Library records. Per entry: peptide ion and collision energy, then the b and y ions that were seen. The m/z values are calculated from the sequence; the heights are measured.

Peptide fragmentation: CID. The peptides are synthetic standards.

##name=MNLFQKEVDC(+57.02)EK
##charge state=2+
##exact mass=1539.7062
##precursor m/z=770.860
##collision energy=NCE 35
# Product m/z,rel_int %,Ion
246.091,27.2,b2
276.155,10.2,y2
359.175,37.5,b3
390.166,1.3,y6++
436.186,100.0,y3
446.223,0.8,b7++
454.213,1.9,y7++
506.243,8.7,b4
518.242,2.6,y8++
551.213,49.9,y4
553.271,3.1,b9++
591.777,20.8,y9++
633.286,4.6,b10++
634.302,16.9,b5
648.319,33.2,y10++
650.281,42.5,y5
697.808,4.6,b11++
705.340,33.4,y11++
762.397,75.1,b6
779.324,43.5,y6
891.439,23.5,b7
907.419,80.4,y7
990.508,25.1,b8
1035.478,37.4,y8
1105.535,84.5,b9
1182.546,60.0,y9
1265.565,5.0,b10
1295.630,12.0,y10
1394.608,12.0,b11
1409.673,2.4,y11

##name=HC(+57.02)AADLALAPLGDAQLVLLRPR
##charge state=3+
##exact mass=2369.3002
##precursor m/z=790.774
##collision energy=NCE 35
# Product m/z,rel_int %,Ion
271.182,0.3,y4++
272.172,2.6,y2
278.103,0.2,b5++
298.097,27.9,b2
369.134,5.3,b3
370.163,1.8,b7++
377.258,0.9,y6++
426.705,0.6,b8++
428.273,1.4,y3
433.800,0.7,y7++
440.171,6.4,b4
462.224,1.1,b9++
497.830,0.6,y8++
510.750,1.1,b10++
533.348,25.8,y9++
541.357,1.5,y4
555.198,19.1,b5
567.292,1.1,b11++
590.862,1.7,y10++
595.803,0.8,b12++
653.316,1.0,b13++
654.441,4.0,y5
668.282,12.6,b6
739.319,20.5,b7
753.509,6.2,y6
852.403,100.0,b8
858.941,0.8,b17++
866.593,1.8,y7
923.440,17.4,b9
994.652,1.1,y8
1020.493,1.0,b10
1050.075,2.2,b20++
1065.689,14.6,y9
1133.577,0.5,b11
1180.716,1.2,y10
1190.599,0.5,b12
1237.738,0.6,y11
1305.626,4.3,b13
1350.822,0.3,y12
1447.874,1.3,y13
1504.721,0.3,b15
1518.911,0.2,y14
1617.805,0.3,b16

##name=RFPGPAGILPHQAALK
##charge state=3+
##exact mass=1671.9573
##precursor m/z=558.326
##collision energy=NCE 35
# Product m/z,rel_int %,Ion
166.121,0.1,y3++
201.118,0.2,b3++
260.197,0.7,y2
304.177,0.9,b2
313.674,1.0,b6++
331.234,0.7,y3
334.198,9.1,y6++
342.185,10.0,b7++
382.724,42.6,y7++
398.727,20.5,b8++
401.230,0.2,b3
402.271,1.5,y4
439.266,7.9,y8++
455.269,23.8,b9++
458.251,2.2,b4
495.808,1.5,y9++
503.795,0.8,b10++
524.319,4.3,y10++
530.330,5.7,y5
572.325,2.1,b11++
608.364,0.8,y12++
626.341,3.7,b6
636.354,3.5,b12++
636.875,3.5,y13++
667.389,5.3,y6
671.873,2.7,b13++
683.362,23.0,b7
685.401,2.9,y14++
707.391,14.3,b14++
764.441,100.0,y7
796.446,37.6,b8
877.525,10.7,y8
909.531,18.2,b9
990.609,0.2,y9
1006.583,0.1,b10
1047.631,0.9,y10
1118.668,0.5,y11
1143.642,0.2,b11
1215.721,0.1,y12
1272.742,0.1,y13

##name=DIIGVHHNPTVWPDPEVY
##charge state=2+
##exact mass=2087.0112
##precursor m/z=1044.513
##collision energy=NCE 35
# Product m/z,rel_int %,Ion
342.202,0.9,b3
399.224,2.0,b4
410.192,1.1,y3
492.257,0.7,b9++
498.292,1.0,b5
507.245,24.6,y4
592.315,2.4,b11++
622.272,1.3,y5
635.351,3.0,b6
685.354,3.5,b12++
719.325,28.6,y6
727.341,1.2,y12++
733.881,2.3,b13++
772.410,5.9,b7
791.394,13.0,b14++
845.405,5.1,y14++
873.915,4.5,y15++
886.453,19.7,b8
904.442,22.0,b16++
905.404,100.0,y7
930.457,5.2,y16++
953.976,44.5,b17++
983.506,4.9,b9
986.999,8.7,y17++
1004.472,4.8,y8
1084.553,4.5,b10
1105.520,0.7,y9
1183.622,89.4,b11
1202.573,5.8,y10
1316.616,2.6,y11
1369.701,58.9,b12
1453.675,1.4,y12
1466.754,1.7,b13
1581.781,48.6,b14
1590.734,2.7,y13
1689.802,0.4,y14
1746.823,0.5,y15
1807.876,0.3,b16
1906.945,0.1,b17

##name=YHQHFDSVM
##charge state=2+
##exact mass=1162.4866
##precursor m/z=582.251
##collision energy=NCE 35
# Product m/z,rel_int %,Ion
249.127,3.7,y2
283.627,0.4,b4++
301.130,10.3,b2
336.159,1.1,y3
357.161,0.7,b5++
368.160,0.3,y6++
414.675,10.4,b6++
429.188,2.3,b3
432.189,0.7,y7++
451.186,1.3,y4
458.191,27.1,b7++
500.719,4.6,y8++
507.725,100.0,b8++
566.247,5.9,b4
598.254,1.7,y5
713.315,6.3,b5
735.313,2.2,y6
828.342,8.6,b6
863.372,5.2,y7
915.374,6.8,b7
1000.431,0.3,y8
1014.443,9.6,b8

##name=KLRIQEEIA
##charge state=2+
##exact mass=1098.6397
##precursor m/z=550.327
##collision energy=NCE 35
# Product m/z,rel_int %,Ion
203.139,1.8,y2
242.186,1.0,b2
256.189,0.1,b4++
320.219,0.8,b5++
332.182,0.3,y3
384.740,2.6,b6++
398.287,1.9,b3
449.261,27.0,b7++
461.224,0.6,y4
486.280,0.2,y8++
505.803,100.0,b8++
511.371,1.7,b4
589.283,0.2,y5
639.430,4.7,b5
702.367,0.5,y6
768.473,4.4,b6
858.468,1.8,y7
897.515,10.3,b7
971.552,3.4,y8
1010.599,0.4,b8

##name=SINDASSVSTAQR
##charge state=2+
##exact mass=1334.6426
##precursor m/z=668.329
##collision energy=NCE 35
# Product m/z,rel_int %,Ion
201.123,1.5,b2
303.178,7.9,y2
315.166,2.0,b3
331.185,0.1,y6++
374.215,12.9,y3
418.217,0.1,y8++
430.193,6.0,b4
475.262,27.7,y4
501.230,11.8,b5
511.249,0.4,y10++
562.294,100.0,y5
568.271,30.2,y11++
588.262,9.2,b6
624.813,1.4,y12++
661.363,19.6,y6
675.294,1.8,b7
748.395,39.0,y7
774.363,18.2,b8
835.427,58.9,y8
861.395,8.7,b9
906.464,14.5,y9
962.443,3.1,b10
1021.491,9.5,y10
1033.480,3.1,b11
1135.534,13.5,y11
1161.538,5.2,b12
1248.618,0.1,y12

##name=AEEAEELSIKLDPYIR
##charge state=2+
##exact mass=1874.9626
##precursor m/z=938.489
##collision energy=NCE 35
# Product m/z,rel_int %,Ion
288.203,0.3,y2
330.130,1.9,b3
401.167,0.9,b4
451.266,0.5,y3
509.308,0.1,y8++
530.209,1.9,b5
548.319,100.0,y4
607.319,0.2,b11++
609.366,0.8,y10++
659.252,2.4,b6
663.346,6.4,y5
673.888,2.2,y11++
713.359,0.9,b13++
738.409,1.3,y12++
772.336,3.3,b7
773.927,4.1,y13++
776.430,9.7,y6
838.449,6.2,y14++
851.433,0.1,b15++
859.368,2.5,b8
904.525,18.4,y7
972.452,1.8,b9
1017.609,5.7,y8
1100.547,0.7,b10
1104.641,12.0,y9
1213.631,7.1,b11
1217.725,6.1,y10
1328.658,79.5,b12
1346.768,2.8,y11
1425.711,0.2,b13
1475.810,0.8,y12
1546.848,0.4,y13
1588.774,0.3,b14
1675.890,0.3,y14
1701.858,1.9,b15